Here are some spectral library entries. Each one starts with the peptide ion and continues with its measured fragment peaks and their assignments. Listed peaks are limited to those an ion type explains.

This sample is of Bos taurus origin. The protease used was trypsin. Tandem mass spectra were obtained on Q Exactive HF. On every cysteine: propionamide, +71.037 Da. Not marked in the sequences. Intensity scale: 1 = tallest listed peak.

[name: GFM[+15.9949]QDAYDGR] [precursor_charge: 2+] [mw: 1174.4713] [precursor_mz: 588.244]
> 84.0446 0.37 "Q-NH3 immonium"
> 101.0706 0.48 "Q immonium"
> 120.0807 0.97 "F immonium"
> 136.0752 0.62 "Y immonium"
> 175.1180 0.28 "y1"
> 177.1018 0.82 "a2"
> 205.0968 0.38 "b2"
> 232.1407 1.00 "y2"
> 510.2293 0.39 "y4"
> 581.2663 0.55 "y5"
> 696.2921 0.61 "y6"
> 807.3185 0.28 "y7-NH3"
> 824.3453 0.79 "y7"
Estimated confidence: 0.99